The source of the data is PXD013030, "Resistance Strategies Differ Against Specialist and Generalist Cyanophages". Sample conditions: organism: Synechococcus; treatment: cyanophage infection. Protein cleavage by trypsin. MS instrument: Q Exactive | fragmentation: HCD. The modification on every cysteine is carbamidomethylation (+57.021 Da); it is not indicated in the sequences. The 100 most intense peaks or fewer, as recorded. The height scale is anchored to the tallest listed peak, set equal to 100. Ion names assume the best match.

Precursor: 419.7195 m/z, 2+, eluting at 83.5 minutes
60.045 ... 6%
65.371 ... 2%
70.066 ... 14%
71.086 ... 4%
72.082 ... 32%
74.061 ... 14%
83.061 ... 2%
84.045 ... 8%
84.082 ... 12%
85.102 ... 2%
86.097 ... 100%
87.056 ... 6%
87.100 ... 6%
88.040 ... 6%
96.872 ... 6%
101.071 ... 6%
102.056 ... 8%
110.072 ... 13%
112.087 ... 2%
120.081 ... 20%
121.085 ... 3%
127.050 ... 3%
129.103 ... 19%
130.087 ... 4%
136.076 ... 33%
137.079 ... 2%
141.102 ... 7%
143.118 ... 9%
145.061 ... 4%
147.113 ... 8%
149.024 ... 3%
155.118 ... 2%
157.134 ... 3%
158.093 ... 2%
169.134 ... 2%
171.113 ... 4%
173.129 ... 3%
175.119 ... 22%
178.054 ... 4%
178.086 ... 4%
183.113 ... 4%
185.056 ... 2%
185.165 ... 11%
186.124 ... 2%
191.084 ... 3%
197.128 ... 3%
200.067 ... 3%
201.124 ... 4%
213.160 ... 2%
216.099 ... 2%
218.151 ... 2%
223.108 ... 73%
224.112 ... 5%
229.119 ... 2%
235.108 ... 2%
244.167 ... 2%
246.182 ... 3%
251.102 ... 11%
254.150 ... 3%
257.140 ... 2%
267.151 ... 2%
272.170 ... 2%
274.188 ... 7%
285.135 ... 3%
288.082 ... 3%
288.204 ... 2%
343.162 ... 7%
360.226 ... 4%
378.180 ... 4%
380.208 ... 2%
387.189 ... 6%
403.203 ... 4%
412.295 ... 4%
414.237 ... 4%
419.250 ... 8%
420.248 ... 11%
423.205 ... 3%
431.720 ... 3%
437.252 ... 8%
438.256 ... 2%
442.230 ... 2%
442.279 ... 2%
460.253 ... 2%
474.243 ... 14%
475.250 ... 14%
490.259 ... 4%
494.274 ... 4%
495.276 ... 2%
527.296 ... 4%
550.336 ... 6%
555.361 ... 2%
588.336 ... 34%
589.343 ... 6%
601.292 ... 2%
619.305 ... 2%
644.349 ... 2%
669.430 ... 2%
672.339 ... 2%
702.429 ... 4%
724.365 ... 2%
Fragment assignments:
- 60.045: a1+
- 72.082: Imm-V
- 84.082: Imm-K-NH3
- 86.097: Imm-L/I
- 87.056: Imm-N
- 87.100: Imm-L/I M+1
- 88.040: Imm-D
- 129.103: y1-H2O+
- 130.087: y1-NH3+
- 136.076: Imm-Y
- 137.079: Imm-Y M+1
- 147.113: y1+
- 201.124: internal LD-CO
- 223.108: a2+
- 224.112: a2+ M+1
- 229.119: internal LD
- 246.182: y2+
- 251.102: b2+
- 343.162: internal LDN
- 360.226: y3+
- 442.230: internal LDNV
- 475.250: y4+
- 588.336: y5+
- 589.343: y5+ M+1
Leading candidate: SYLDNVK (secure, 99%)
Modified residues: none | Mass error: +1.4 ppm | Cleavages seen: 5 of 6 | Neutral mass: 837.424 Da | Residues the ladder does not order: S1-Y2